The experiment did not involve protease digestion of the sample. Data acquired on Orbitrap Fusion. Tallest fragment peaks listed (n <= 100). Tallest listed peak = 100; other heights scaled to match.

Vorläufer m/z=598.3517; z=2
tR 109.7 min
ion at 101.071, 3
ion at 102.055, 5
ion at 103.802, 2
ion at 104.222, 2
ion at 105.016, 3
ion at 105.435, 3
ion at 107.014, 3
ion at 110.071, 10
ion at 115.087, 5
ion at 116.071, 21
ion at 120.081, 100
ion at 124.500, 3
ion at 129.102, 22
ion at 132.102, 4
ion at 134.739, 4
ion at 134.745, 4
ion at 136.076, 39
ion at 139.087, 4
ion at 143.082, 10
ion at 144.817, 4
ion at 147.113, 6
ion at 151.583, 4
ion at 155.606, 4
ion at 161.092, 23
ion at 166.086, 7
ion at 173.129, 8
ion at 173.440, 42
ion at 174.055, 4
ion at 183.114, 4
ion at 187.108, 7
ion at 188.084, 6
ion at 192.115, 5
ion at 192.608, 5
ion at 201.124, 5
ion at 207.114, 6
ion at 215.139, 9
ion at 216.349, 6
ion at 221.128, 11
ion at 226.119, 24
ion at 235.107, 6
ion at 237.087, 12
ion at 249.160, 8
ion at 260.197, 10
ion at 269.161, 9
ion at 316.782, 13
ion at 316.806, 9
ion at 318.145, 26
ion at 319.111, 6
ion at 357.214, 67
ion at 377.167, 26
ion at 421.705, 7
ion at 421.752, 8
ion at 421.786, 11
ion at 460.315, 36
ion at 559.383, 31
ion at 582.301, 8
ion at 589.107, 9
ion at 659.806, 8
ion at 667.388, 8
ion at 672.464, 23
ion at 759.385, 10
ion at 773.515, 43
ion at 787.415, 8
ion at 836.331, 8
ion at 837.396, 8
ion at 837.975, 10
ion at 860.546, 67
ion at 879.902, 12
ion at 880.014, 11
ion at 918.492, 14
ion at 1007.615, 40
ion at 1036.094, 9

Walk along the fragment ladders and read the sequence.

Precursor neutral mass is 1194.689 Da (m/z 598.3517, charge state 2+).

y series, reading in from the C-terminus, initial value water plus a proton (19.018):
y1 147.113: +128.095 = K
y2 260.197: +113.084 = L/I
y4 460.315: +200.118 = possibly L/I + S, or T + V
y5 559.383: +99.068 = V
y6 672.464: +113.081 = L/I
y7 773.515: +101.051 = T
y8 860.546: +87.031 = S
y9 1007.615: +147.069 = F
From: last y ion; to: whole peptide (MH+); difference: 188.08 = possibly G + M, or S + T

These singly charged ions give only part of the sequence: (188.08 Da)FSTLV(200.118 Da)LK. Read L as L or I.

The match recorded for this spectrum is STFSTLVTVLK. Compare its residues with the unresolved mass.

188.08: ST, 188.080 by calculation
200.118: TV, 200.116 by calculation
The peptide's calculated mass is 1194.686 Da.

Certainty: high, 99%
Identified fragments:
120.081 imm(F)
129.102 y1-H2O
147.113 y1
161.092 a2
173.129 internal VT-CO
183.114 internal VT-H2O
201.124 internal VT
207.114 internal FS-CO
215.139 internal TL
235.107 internal FS
260.197 y2
318.145 b3-H2O
460.315 y4
559.383 y5
672.464 y6
773.515 y7
860.546 y8
918.492 b9-H2O
1007.615 y9